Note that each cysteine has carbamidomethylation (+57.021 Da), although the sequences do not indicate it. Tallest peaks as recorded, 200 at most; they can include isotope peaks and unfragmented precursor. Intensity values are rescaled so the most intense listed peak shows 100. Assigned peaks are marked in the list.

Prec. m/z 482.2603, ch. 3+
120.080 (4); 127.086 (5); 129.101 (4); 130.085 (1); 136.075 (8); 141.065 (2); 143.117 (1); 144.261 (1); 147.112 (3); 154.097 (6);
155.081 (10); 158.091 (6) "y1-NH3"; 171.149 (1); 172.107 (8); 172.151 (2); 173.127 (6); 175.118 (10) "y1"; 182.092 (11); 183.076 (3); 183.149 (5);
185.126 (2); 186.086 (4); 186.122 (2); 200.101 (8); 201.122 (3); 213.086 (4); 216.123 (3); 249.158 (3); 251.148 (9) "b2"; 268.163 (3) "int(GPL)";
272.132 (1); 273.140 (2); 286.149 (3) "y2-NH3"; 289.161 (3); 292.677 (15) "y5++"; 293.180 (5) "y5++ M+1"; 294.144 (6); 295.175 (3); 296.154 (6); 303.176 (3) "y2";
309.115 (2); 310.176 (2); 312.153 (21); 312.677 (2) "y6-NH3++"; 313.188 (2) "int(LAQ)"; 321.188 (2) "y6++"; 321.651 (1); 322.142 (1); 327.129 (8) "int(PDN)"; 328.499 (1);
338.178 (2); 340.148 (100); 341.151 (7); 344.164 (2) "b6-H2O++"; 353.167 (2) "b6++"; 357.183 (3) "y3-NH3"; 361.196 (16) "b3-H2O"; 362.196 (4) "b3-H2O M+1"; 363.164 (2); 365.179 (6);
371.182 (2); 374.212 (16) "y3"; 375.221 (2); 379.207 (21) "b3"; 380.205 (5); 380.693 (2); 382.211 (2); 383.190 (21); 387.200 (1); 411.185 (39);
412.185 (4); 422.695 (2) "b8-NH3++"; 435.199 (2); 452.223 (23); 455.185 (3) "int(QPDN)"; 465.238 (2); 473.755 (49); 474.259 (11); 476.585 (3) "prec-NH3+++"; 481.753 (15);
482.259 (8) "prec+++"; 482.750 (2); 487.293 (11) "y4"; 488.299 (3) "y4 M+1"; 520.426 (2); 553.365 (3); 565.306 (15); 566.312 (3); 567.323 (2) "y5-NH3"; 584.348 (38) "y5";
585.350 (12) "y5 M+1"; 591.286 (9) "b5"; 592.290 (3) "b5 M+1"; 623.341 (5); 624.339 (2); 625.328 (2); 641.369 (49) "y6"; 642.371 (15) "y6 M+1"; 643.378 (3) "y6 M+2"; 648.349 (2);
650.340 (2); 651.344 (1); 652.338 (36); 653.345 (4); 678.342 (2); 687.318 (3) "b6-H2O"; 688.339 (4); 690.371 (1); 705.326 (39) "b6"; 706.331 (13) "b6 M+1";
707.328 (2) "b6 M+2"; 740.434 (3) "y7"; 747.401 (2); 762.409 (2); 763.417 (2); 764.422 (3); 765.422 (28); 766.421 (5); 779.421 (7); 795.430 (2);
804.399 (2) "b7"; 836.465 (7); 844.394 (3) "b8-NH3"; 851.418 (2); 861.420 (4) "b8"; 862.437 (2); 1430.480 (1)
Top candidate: HLQPDNVGPLAQR, almost certain, 99%
PTMs: none | Formula: C62H101N21O19 | Calculated mass: 1443.7583 Da | Mass error: +0.6 ppm | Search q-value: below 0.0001 | Protein match: Protein let-418 (let-418, G5EBZ4) | Neutral mass: 1443.759 Da | Residues whose order the peaks leave open: H1-L2, P4-D5

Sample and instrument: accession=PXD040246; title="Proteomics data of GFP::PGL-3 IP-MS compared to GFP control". This sample is of Caenorhabditis elegans origin. The proteins underwent trypsin digestion. MS2 spectra: HCD, acquired on Orbitrap Exploris 480.